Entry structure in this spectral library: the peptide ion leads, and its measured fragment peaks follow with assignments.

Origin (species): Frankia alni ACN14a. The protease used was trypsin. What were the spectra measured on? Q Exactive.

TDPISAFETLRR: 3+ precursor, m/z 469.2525
[490.270, 100] <y8++>
[595.339, 86] <y10++>
[183.149, 56] <internal PI-CO>
[546.812, 50] <y9++>
[171.077, 28]
[189.087, 23] <a2>
[175.119, 23] <y1>
[217.082, 21] <b2>
[397.228, 16] <y10+++>
[129.066, 16]
[211.144, 11] <internal PI>
[962.503, 9] <y8-NH3>
[446.753, 8] <y7++>
[120.081, 8] <F immonium>
[145.097, 8]
[130.065, 6]
[805.432, 6]
[979.524, 5] <y8>
[273.180, 5] <y4++>
[395.204, 5]
[411.235, 5] <y6++>
[586.830, 5] <y10-NH3++>
[581.283, 5]
[298.176, 4] <internal PIS>
[215.139, 4] <internal TL>
[804.439, 4] <y6-NH3>
[657.368, 4] <y5-NH3>
[586.331, 4] <y10-H2O++>
[528.328, 4] <y4-NH3>
[823.430, 3]
[1015.556, 3]
[112.088, 3] <R-NH3 immonium>
[173.056, 3]
[201.123, 3] <internal IS>
[159.092, 3]
[145.061, 3]
[537.809, 3] <y9-H2O++>
[1033.577, 3]
[875.474, 3] <y7-NH3>
[101.071, 3]
[694.369, 3]
[919.499, 3]
[644.372, 2]
[197.128, 2] <internal TL-H2O>
[127.050, 2]
[652.852, 2] <y11++>
[545.353, 2] <y4>
[674.393, 2] <y5>
[840.498, 2]
[215.282, 2]
[159.076, 2] <internal SA>
[243.133, 2]
[131.081, 2] <internal SA-CO>
[821.460, 2] <y6>
[551.798, 2]
[280.166, 1] <internal PIS-H2O>
[169.134, 1]
[391.223, 1]
[277.117, 1] <internal FE>
[158.093, 1] <y1-NH3>
[481.264, 1] <y8-H2O++>
[116.071, 1]
[153.067, 1]
[402.722, 1] <y6-NH3++>
[369.213, 1] <internal PISA>
Probability correct: 99%

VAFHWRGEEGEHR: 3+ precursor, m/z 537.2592
[646.798, 100] <y10++>
[578.268, 100] <y9++>
[720.332, 88] <y11++>
[299.062, 86]
[431.534, 74] <y10+++>
[755.850, 69] <y12++>
[175.119, 61] <y1>
[312.178, 53] <y2>
[120.081, 52] <F immonium>
[143.118, 43] <a2>
[173.092, 39]
[171.113, 37] <b2>
[480.556, 37] <y11+++>
[660.331, 37]
[416.037, 36]
[145.097, 31]
[301.060, 30]
[504.236, 29] <y12+++>
[902.455, 26]
[167.055, 26]
[773.416, 24]
[559.284, 22]
[302.134, 20]
[417.035, 19]
[285.134, 18] <internal FH>
[498.241, 14] <y4>
[149.045, 13]
[638.289, 13] <y10-NH3++>
[191.118, 13]
[360.028, 12]
[201.124, 12]
[813.347, 12] <y7>
[485.230, 11] <y8++>
[415.035, 11]
[173.129, 11]
[257.140, 10] <internal FH-CO>
[789.352, 10]
[1128.486, 10]
[359.027, 10]
[627.288, 9] <y5>
[844.355, 9]
[873.522, 9]
[239.094, 9]
[981.416, 9]
[504.111, 8]
[712.320, 8] <y11-NH3++ M+1>
[282.053, 8]
[281.050, 8]
[223.064, 8]
[760.430, 8]
[747.841, 8] <y12-NH3++ M+1>
[356.171, 8] <internal AFH>
[711.823, 7] <y11-NH3++>
[747.335, 7] <y12-NH3++>
[345.976, 7]
[168.056, 7]
[569.758, 7] <y9-NH3++>
[129.103, 6]
[166.061, 6]
[491.213, 6]
[637.791, 6] <y10-H2O++>
[569.258, 6] <y9-H2O++>
[505.106, 6]
[437.262, 5]
[272.172, 5]
[344.976, 5]
[268.108, 5]
[425.528, 5]
[294.166, 5] <y2-H2O>
[884.442, 5]
[187.107, 5]
[1199.518, 5]
[427.243, 5] <a4>
[474.887, 5]
[373.219, 4]
[150.046, 4]
[561.245, 4]
[1265.543, 4]
[158.092, 4] <y1-NH3>
[474.551, 3]
[795.342, 3] <y7-H2O>
[704.336, 2]
[746.843, 2] <y12-H2O++>
[528.276, 2]
[243.134, 2]
[725.839, 2]
[455.240, 2] <b4>
[498.561, 2]
[215.140, 2]
[953.420, 2]
[711.326, 2] <y11-H2O++>
[312.139, 2]
[531.589, 2]
[629.784, 2]
[295.151, 2] <y2-NH3>
[338.161, 2]
[1138.505, 2] <y9-NH3>
[1118.488, 2]
[529.261, 2]
[136.075, 2]
Probability correct: 99%

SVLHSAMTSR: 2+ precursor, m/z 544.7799
[652.309, 100] <y6>
[395.187, 79] <y7++>
[110.072, 62] <H immonium>
[789.369, 62] <y7>
[175.119, 52] <y1>
[159.113, 50] <a2>
[187.108, 45] <b2>
[136.076, 41]
[669.341, 35]
[86.097, 34] <L/I immonium>
[386.181, 32] <y7-H2O++>
[538.611, 31]
[538.945, 28]
[565.278, 23] <y5>
[251.151, 23] <internal LH>
[451.730, 20] <y8++>
[207.113, 19]
[899.430, 18]
[902.451, 18] <y8>
[668.337, 18]
[521.268, 18]
[442.724, 16] <y8-H2O++>
[539.279, 16]
[798.387, 16]
[457.253, 16]
[161.092, 16]
[112.088, 14] <R-NH3 immonium>
[189.087, 14]
[738.374, 11]
[158.092, 10] <y1-NH3>
[599.318, 10]
[173.129, 10]
[737.876, 10]
[143.082, 10]
[494.242, 9] <y4>
[225.099, 9] <internal HS>
[535.777, 9] <p-H2O++>
[729.372, 9]
[437.254, 9] <b4>
[203.103, 9]
[409.258, 8] <a4>
[516.771, 8]
[171.077, 8]
[231.096, 8]
[276.167, 8]
[223.156, 8] <internal LH-CO>
[591.312, 8]
[234.124, 8]
[441.215, 7]
[272.125, 7]
[129.102, 7]
[115.087, 7]
[116.071, 6]
[157.108, 6] <y1-H2O>
[102.055, 6]
[634.296, 6] <y6-H2O>
[853.374, 6]
[254.114, 6]
[235.108, 6]
[873.435, 6]
[771.362, 6] <y7-H2O>
[166.061, 6]
[728.870, 6]
[213.088, 5]
[84.045, 5]
[434.213, 5]
[799.374, 5]
[538.280, 5]
[524.282, 5] <b5>
[797.379, 5]
[470.271, 5]
[180.076, 4]
[813.446, 4]
[464.247, 4]
[363.198, 4] <y3>
[860.418, 4]
[357.187, 4]
[674.348, 4]
[702.356, 4]
[786.402, 4]
[638.335, 4]
[350.136, 4]
[855.417, 4]
[84.081, 4]
[587.802, 4]
[120.081, 4]
[898.424, 4]
[169.097, 4] <b2-H2O>
[479.696, 4]
[487.774, 4]
[714.877, 2]
[637.833, 2]
[201.123, 2]
[581.294, 2]
[772.354, 2]
[262.151, 2] <y2>
[780.368, 2]
[986.466, 2]
[596.326, 2]
[819.422, 2]
Probability correct: 99%

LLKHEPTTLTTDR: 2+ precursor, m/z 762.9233
[904.474, 100] <y8>
[129.102, 61]
[1170.576, 42] <y10>
[1033.515, 39] <y9>
[585.793, 30] <y10++>
[267.109, 28] <internal HE>
[621.371, 27] <b5>
[175.119, 25] <y1>
[474.321, 23] <b4-H2O>
[231.124, 21]
[649.837, 20] <y11++>
[110.072, 11] <H immonium>
[199.180, 10] <a2>
[536.283, 9]
[706.378, 8] <y6>
[249.097, 8] <internal HE-H2O>
[395.205, 7] <y7-H2O++>
[1298.673, 7] <y11>
[377.191, 7]
[239.115, 7] <internal HE-CO>
[242.187, 4] <internal LK>
[1015.509, 3] <y9-H2O>
[754.415, 3] <p-NH3++>
[886.461, 3] <y8-H2O>
[753.918, 3] <p-H2O++>
[492.322, 2] <b4>
[216.719, 2]
[178.136, 2]
Probability correct: 99%